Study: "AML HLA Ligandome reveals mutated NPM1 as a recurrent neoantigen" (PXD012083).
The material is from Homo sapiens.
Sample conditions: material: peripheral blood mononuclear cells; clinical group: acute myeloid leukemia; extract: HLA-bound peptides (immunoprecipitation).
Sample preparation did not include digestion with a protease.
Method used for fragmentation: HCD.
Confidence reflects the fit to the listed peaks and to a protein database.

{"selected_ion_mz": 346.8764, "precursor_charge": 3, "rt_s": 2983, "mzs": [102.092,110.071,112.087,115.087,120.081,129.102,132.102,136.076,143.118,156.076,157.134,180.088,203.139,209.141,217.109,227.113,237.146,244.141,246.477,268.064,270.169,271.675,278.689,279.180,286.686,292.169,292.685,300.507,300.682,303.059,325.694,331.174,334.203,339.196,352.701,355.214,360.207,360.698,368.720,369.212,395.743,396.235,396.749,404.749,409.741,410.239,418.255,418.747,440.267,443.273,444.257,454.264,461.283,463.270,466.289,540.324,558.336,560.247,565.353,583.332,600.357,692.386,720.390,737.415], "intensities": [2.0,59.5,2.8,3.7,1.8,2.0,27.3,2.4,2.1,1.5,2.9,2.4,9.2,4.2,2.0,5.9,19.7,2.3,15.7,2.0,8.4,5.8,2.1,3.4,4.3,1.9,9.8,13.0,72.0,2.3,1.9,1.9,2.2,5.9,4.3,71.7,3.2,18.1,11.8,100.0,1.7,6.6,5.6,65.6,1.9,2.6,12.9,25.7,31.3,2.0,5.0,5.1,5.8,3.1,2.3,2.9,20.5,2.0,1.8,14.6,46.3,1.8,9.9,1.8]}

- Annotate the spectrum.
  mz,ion
132.102,y1 +L
203.139,y2 +A
244.141,b2 +SR
331.174,b3 +S
444.257,b4 +L
600.357,b5 +R
300.682,b5 2+
737.415,b6 +H
369.212,b6 2+
418.747,b7 2+ +V
454.264,b8 2+ +A
227.113,b2-NH3
583.332,b5-NH3
292.169,b5-NH3 2+
720.390,b6-NH3
360.207,b6-H2O 2+
360.698,b6-NH3 2+
409.741,b7-H2O 2+
110.071,immonium H
112.087,immonium R-NH3

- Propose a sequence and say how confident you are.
  SRSLRHVAL, 0.99

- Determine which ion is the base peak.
  At m/z 369.212 the ion is b6 2+, which denotes the first 6 residues (SRSLRH), charge 2+.

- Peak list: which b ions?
  b2, b3, b4, b5, b6, b7 and b8.

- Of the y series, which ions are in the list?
  y1 and y2.

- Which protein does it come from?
  Capping protein, Arp2/3 and myosin-I linker protein 2 (CARMIL2, Q6F5E8), residues 546 to 554.